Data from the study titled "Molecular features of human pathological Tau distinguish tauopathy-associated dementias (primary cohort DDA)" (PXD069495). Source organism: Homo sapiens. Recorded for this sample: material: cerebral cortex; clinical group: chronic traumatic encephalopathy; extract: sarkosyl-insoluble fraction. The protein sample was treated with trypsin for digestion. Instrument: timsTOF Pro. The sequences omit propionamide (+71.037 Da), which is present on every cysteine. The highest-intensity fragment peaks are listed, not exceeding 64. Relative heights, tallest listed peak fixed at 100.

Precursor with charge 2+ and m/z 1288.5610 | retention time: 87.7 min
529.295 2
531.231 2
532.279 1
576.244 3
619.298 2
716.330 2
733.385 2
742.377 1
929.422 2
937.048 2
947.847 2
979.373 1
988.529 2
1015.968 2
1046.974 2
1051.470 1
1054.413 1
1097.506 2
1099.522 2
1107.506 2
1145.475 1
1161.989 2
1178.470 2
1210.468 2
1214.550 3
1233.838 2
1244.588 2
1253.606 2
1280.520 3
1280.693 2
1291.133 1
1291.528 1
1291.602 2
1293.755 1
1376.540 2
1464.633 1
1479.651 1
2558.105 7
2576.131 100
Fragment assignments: 532.279: y4, 619.298: y5 +S, 1097.506: y9, 1244.588: y10 +F, 576.244: b5, 1479.651: b12, 2576.131: prec
Ranked matches:
1. SYNNPPCEENLFSDYISEVER	90%
Error: -3.8 ppm
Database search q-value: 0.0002
Protein match: Glutamate receptor ionotropic, NMDA 2B (GRIN2B, Q13224)
Position in protein: 948-968
Organism: Homo sapiens
Measured neutral mass: 2575.107 Da